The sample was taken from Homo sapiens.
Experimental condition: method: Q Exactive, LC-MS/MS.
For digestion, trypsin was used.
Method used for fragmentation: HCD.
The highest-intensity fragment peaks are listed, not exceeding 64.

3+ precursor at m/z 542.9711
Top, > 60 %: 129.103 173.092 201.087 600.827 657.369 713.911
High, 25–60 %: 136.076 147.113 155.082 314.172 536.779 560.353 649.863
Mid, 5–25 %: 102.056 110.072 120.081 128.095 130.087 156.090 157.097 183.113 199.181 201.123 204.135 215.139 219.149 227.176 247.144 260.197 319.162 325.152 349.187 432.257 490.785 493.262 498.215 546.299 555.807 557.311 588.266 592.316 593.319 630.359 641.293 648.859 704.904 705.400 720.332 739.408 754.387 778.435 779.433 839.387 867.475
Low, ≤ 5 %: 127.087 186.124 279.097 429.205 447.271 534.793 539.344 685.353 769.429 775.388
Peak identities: 147.11 y1, 204.14 y2, 560.35 y5, 557.31 y10(2+), 600.83 y11(2+), 657.37 y12(2+), 713.91 y13(2+), 778.44 y14(2+), 201.09 b2, 314.17 b3, 129.10 y1-18, 130.09 y1-17, 186.12 y2-18, 592.32 y11-17(2+), 648.86 y12-17(2+), 704.90 y13-18(2+), 705.40 y13-17(2+), 769.43 y14-18(2+), 173.09 a2, 127.09 internal GP-28, 155.08 internal GP, 183.11 internal IS-18, 199.18 internal LI-28, 201.12 internal IS, 227.18 internal LI, 102.06 E immonium
Call: AELISGPRQDSRIGK
Confidence: 0.99
Lower-ranked matches: n/a
Modified residues: none
Calculated mass: 1625.8849 Da
Precursor mass error: +4.0 ppm
From protein: Vitamin K-dependent gamma-carboxylase (GGCX, P38435)
Protein positions: 22-36